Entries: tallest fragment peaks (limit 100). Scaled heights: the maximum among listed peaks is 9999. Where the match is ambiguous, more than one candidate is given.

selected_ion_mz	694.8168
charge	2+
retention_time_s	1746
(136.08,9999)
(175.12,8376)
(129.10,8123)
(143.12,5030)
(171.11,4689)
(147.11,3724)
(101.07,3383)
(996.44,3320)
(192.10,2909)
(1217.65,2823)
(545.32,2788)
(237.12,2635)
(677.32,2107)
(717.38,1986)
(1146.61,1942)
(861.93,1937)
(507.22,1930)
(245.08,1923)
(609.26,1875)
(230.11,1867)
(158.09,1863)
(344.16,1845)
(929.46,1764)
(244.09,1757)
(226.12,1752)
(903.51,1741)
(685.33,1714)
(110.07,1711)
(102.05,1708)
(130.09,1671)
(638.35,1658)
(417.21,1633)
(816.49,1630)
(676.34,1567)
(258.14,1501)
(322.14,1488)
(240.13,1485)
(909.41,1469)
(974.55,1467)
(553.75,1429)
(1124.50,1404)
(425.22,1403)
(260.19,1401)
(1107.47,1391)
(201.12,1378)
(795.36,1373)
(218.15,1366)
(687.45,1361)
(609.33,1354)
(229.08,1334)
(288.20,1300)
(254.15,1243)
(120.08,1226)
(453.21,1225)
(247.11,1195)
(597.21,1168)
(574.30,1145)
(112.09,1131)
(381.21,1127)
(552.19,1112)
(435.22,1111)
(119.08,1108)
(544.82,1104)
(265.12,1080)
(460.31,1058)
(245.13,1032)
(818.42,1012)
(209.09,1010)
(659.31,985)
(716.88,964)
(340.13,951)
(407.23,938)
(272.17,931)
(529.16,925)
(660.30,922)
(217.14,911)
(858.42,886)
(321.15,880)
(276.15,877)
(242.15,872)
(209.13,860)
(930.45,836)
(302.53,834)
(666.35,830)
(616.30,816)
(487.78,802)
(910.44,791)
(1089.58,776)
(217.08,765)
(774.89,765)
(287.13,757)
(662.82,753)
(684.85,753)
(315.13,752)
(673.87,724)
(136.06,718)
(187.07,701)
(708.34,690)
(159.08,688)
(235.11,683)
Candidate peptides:
1) YTQSNSVC(nem)YAK - 90%
PTMs: N-ethylmaleimide on C8; Share of listed intensity explained: 29%; Cleavages seen: 9 of 10; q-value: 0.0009; From protein: Bifunctional purine biosynthesis protein ATIC (Atic, O35567); Location: 427-437
Assignments: 147.11: y1, 218.15: y2, 381.21: y3, 609.26: y4, 708.34: y5, 795.36: y6, 909.41: y7, 996.44: y8, 1124.50: y9, 265.12: b2, 129.10: y1-H2O, 130.09: y1-NH3, 201.12: y2-NH3, 1107.47: y9-NH3, 553.75: y9-H2O(2+), 247.11: b2-H2O, 237.12: a2, 101.07: imm(Q), 136.08: imm(Y)

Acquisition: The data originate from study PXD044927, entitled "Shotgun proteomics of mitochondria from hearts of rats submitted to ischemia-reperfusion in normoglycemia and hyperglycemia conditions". The sample is from Rattus norvegicus. The sample: material: cardiac mitochondria; treatment: ex vivo ischemia-reperfusion; medium: hyperglycemic Krebs-Henseleit buffer. Cleavage enzyme: trypsin. The instrument was Q Exactive HF.